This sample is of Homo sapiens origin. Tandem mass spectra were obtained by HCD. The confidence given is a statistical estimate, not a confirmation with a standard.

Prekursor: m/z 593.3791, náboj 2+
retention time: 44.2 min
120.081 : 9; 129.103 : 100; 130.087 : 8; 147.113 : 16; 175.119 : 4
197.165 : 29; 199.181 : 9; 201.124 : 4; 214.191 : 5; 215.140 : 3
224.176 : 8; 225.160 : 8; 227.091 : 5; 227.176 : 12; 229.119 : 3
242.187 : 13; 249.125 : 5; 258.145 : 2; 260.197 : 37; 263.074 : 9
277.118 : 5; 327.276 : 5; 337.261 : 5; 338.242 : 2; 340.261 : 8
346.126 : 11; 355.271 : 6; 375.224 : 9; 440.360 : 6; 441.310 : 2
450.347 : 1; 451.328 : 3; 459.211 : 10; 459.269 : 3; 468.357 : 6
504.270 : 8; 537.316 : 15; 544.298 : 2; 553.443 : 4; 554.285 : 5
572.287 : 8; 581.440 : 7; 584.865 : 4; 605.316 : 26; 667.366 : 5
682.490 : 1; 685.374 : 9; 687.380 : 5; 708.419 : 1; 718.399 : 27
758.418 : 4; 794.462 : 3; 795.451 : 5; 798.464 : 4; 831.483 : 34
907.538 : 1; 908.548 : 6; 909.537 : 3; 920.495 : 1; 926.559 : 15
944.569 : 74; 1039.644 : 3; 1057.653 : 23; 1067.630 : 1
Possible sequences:
1. KILLITEDLK: 0.99
Chemical formula: C55H100N12O16 | Calculated monoisotopic mass: 1184.7380 Da | Bonds covered: 9 of 9 | Protein: Peptidyl-prolyl cis-trans isomerase D (PPID, Q08752) | Neutral mass: 1184.744 Da | Order not fixed by the main ion series: none
Ions assigned:
y1-H2O 129.10
y8 944.57
y2 260.20
y7 831.48
y6 718.40
y5 605.32
y9 1057.65
y1 147.11
b8 926.56
b2 242.19
internal IL 227.18
internal TED 346.13
internal ITED 459.21
internal IL-CO 199.18
y3 375.22
b2-NH3 225.16
b2-H2O 224.18
y1-NH3 130.09
internal ILL 340.26
y4 504.27
b5 581.44
b3 355.27
a4 440.36
b4 468.36
b8-H2O 908.55
a2 214.19
b3-H2O 337.26
a3 327.28
prec-NH3++ 584.87
a5 553.44
internal DL-CO 201.12
b8-NH3 909.54
b4-NH3 451.33
b9 1039.64
internal IT 215.14
internal DL 229.12
b3-NH3 338.24
internal LLIT 441.31
b4-H2O 450.35
b6 682.49